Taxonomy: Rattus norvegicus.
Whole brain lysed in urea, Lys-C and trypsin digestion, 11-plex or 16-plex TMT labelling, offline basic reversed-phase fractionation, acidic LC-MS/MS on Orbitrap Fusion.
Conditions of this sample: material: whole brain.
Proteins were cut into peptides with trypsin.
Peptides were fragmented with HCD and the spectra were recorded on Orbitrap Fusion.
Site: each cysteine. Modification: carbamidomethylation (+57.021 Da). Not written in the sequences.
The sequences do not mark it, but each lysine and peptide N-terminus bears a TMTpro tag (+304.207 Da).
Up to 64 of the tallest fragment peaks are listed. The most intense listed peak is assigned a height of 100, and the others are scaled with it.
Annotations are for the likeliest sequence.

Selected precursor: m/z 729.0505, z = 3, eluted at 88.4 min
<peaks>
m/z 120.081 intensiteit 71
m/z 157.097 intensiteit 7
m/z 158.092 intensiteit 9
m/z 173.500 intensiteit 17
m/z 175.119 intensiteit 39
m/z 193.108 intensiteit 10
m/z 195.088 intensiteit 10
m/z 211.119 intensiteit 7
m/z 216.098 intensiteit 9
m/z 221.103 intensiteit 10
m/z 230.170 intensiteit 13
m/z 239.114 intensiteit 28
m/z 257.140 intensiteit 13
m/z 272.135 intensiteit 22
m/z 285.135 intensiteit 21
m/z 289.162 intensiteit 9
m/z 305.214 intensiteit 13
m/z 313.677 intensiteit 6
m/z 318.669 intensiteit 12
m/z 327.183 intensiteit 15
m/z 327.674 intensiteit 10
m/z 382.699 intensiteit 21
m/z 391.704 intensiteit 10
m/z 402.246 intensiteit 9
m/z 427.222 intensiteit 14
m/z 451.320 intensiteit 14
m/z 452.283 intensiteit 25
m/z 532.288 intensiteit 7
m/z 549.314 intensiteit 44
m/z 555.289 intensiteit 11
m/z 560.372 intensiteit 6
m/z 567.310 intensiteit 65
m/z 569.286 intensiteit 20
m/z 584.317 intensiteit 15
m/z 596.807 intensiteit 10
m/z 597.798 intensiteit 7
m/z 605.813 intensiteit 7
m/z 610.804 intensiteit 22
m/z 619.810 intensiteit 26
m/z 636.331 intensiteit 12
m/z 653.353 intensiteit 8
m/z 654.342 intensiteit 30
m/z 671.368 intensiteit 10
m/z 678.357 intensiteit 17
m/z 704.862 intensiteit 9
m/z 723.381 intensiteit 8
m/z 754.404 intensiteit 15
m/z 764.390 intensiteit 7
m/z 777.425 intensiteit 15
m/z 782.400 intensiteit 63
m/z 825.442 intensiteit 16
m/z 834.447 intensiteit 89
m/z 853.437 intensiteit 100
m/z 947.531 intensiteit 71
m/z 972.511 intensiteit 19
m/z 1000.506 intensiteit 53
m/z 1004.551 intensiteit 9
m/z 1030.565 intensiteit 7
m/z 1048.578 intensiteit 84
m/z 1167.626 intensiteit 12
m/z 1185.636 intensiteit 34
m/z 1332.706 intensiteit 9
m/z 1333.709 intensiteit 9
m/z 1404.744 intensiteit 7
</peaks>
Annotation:
imm F 120.08
GV internal 157.10
y1-NH3 158.09
y1 175.12
HT-CO internal 211.12
SQ internal 216.10
HT-H2O internal 221.10
HT internal 239.11
FH-CO internal 257.14
y2-NH3 272.14
FH internal 285.14
y2 289.16
whole tag 305.21
y3 402.25
b1 452.28
y4-NH3 532.29
y4 549.31
b2 567.31
b7++ 569.29
y10-H2O++ 584.32
b8-H2O++ 610.80
b8++ 619.81
b3-H2O 636.33
b3 654.34
y5 678.36
b10++ 704.86
precursor-NH3+++ 723.38
a4 754.40
b4-H2O 764.39
y6 777.43
b4 782.40
a5 825.44
y7 834.45
b5 853.44
y8 947.53
a6 972.51
b6 1000.51
y9-H2O 1030.57
y9 1048.58
y10-H2O 1167.63
y10 1185.64
y11 1332.71
y11 isotope 1333.71
Suggested sequence: FDSQAFHTIGVEFLNR [99%]
Modifications: only the fixed ones; Molecular formula: C94[13C]7H150N24[15N]2O28; Monoisotopic mass: 2184.1288 Da; Share of listed intensity explained: 84%; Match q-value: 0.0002; Source protein: small monomeric GTPase (Rab9b, D3ZP15); Residues: 32-47; Measured neutral mass: 2184.130 Da; Order taken from the database: none